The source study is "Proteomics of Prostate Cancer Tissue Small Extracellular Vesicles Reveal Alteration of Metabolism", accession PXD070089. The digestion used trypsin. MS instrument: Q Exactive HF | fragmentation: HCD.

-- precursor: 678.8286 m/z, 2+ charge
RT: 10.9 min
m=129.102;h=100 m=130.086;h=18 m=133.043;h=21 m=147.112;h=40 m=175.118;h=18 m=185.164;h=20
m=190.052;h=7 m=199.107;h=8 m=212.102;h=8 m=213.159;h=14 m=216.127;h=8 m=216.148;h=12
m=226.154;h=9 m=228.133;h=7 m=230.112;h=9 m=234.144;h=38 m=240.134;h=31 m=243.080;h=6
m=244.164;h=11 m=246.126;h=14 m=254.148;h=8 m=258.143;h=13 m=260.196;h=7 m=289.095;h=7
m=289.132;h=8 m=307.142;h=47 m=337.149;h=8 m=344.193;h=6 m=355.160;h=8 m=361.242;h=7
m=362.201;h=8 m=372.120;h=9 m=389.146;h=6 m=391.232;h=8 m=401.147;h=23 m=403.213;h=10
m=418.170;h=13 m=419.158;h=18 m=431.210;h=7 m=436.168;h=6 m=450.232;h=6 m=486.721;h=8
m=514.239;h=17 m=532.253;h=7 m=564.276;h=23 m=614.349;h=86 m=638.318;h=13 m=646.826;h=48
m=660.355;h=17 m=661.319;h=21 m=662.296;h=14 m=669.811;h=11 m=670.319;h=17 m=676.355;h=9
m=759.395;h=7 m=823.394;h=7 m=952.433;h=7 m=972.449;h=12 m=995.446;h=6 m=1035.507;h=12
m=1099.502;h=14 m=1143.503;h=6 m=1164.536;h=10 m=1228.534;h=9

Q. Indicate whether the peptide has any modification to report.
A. Modified: yes (oxidation on M5).

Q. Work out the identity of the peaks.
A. 147.11 y1; 234.14 y2; 362.20 y3; 676.36 y6; 823.39 y7; 952.43 y8; 1099.50 y9; 1228.53 y10; 258.14 b2; 995.45 b8; 129.10 y1-H2O; 130.09 y1-NH3; 344.19 y3-H2O; 759.40 y7-CH4SO; 1035.51 y9-CH4SO; 240.13 b2-H2O; 646.83 precursor-CH4SO²⁺; 669.81 precursor-H2O²⁺; 670.32 precursor-H2O²⁺ M+1

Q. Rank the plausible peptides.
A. KEFEM[Oxidation]SNLQSK 99%

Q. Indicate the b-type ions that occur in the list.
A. b2 and b8.

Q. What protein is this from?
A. Myosin-2 (Myh2, G3UW82), residues 1090 to 1100; it is shared, with other genes numbering 2.

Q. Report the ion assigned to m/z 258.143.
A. The annotation at m/z 258.143 is b2, which stands for the first 2 residues (KE), charge 1+.

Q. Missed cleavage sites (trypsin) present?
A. 1 missed, following K1.